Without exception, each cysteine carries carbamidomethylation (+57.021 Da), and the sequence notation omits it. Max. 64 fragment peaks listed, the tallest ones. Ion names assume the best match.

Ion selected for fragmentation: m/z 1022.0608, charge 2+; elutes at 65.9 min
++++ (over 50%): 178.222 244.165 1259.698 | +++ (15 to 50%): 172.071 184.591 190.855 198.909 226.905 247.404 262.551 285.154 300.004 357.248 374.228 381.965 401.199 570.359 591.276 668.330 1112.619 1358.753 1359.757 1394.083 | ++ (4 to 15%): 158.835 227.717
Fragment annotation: 244.165 [y2 +PK], 357.248 [y3 +I], 570.359 [y6 +GGV], 1112.619 [y11], 1259.698 [y12 +F], 1358.753 [y13 +V], 172.071 [b2 +GN], 285.154 [b3 +I], 668.330 [b7-NH3], 401.199 [internal ITEG], 1359.757 [y13 isotope]
ID: GNITEGLVFSNE[+14.0157]VVGGVIPK (35%); alternatively something else (65%)

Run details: Digest: trypsin. Run on Orbitrap Fusion Lumos, fragmented with HCD.